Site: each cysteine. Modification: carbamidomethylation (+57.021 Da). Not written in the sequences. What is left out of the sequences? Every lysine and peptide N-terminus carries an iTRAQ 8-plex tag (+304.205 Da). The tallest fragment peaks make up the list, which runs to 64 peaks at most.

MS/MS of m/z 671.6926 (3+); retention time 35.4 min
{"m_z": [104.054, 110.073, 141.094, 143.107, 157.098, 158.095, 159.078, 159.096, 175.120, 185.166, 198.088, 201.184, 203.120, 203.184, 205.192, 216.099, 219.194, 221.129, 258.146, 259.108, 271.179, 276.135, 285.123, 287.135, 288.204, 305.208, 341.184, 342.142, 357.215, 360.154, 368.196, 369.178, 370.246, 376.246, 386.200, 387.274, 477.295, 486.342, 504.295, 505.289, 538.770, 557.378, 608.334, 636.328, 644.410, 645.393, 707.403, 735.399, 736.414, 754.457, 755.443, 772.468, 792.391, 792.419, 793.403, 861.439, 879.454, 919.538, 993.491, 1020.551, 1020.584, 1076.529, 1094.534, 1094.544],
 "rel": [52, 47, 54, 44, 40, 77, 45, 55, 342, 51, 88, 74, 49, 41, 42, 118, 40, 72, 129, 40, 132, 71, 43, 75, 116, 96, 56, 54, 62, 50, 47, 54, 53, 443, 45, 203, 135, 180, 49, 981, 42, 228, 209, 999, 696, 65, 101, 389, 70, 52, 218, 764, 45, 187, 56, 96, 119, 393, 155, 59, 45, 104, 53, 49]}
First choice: AEMVGSNTFQSAVVIR
How sure: firm
Close rivals: nothing close
Molecular formula: C80[13C]7H145N24[15N]O27S
Calculated mass: 2012.0668 Da
Mass error: -5.4 ppm
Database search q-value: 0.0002
Ions assigned:
  175.120 y1
  288.204 y2
  387.274 y3
  486.342 y4
  557.378 y5
  644.410 y6
  772.468 y7
  919.538 y8
  1020.584 y9
  376.246 b1
  505.289 b2
  636.328 b3
  735.399 b4
  792.419 b5
  879.454 b6
  993.491 b7
  1094.544 b8
  158.095 y1-NH3
  271.179 y2-NH3
  370.246 y3-NH3
  754.457 y7-H2O
  755.443 y7-NH3
  861.439 b6-H2O
  1076.529 b8-H2O
  477.295 a2
  608.334 a3
  707.403 a4
  157.098 internal-VG
  159.078 internal-SA
  198.088 internal-NT-H2O
  216.099 internal-NT
  258.146 internal-SAV
  276.135 internal-FQ
  287.135 internal-QSA
  357.215 internal-SAVV
  360.154 internal-GSNT
  104.054 Imm-M

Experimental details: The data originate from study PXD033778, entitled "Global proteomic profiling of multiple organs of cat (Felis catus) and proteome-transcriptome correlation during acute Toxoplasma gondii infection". Organism of origin: Felis catus. Sample details: time: 7 days post-infection. The peptides result from digestion with trypsin. The instrument was TripleTOF 5600.